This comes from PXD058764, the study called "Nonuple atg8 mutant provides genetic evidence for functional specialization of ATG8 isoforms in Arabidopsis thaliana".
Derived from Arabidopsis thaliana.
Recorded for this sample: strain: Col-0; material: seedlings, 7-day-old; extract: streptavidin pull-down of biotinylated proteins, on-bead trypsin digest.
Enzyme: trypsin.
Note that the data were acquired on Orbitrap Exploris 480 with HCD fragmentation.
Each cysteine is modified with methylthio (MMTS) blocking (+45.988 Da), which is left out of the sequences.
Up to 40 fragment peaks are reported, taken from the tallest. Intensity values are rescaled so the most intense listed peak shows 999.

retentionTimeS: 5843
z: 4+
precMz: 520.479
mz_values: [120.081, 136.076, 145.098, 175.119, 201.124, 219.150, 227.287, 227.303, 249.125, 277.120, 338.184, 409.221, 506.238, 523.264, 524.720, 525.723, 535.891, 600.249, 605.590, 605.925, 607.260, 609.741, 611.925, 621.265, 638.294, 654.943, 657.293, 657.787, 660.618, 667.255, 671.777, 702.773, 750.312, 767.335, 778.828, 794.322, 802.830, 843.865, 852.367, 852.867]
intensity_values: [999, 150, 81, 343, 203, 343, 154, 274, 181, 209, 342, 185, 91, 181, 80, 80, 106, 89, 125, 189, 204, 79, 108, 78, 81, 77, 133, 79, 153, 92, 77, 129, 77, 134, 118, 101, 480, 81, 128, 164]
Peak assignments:
- 175.12: y1+ +R
- 338.18: y2+ +Y
- 409.22: y3+ +A
- 523.26: y4+ +N
- 638.29: y5+ +D
- 767.34: y6+ +E
- 609.74: y10++
- 667.26: y11++ +D
- 702.77: y12++ +A
- 802.83: y14++ +SL
- 852.37: y15++ +V
- 506.24: y4-NH3+
- 621.27: y5-NH3+
- 750.31: y6-NH3+
- 794.32: y14-NH3++
- 219.15: a2+
- 201.12: internal SL
- 249.13: internal FE-CO
- 277.12: internal FE
- 120.08: F immonium
- 136.08: Y immonium
- 852.87: y15++ 13C
Match: VFEVSLADLQGDEDNAYR plus a calcium ion in place of two protons (+37.947 Da), site not determined
Confidence: 90%
From protein: Small ribosomal subunit protein eS1z (RPS3AA, Q9CAV0)
Residues: 65-82
Protein's organism: Arabidopsis thaliana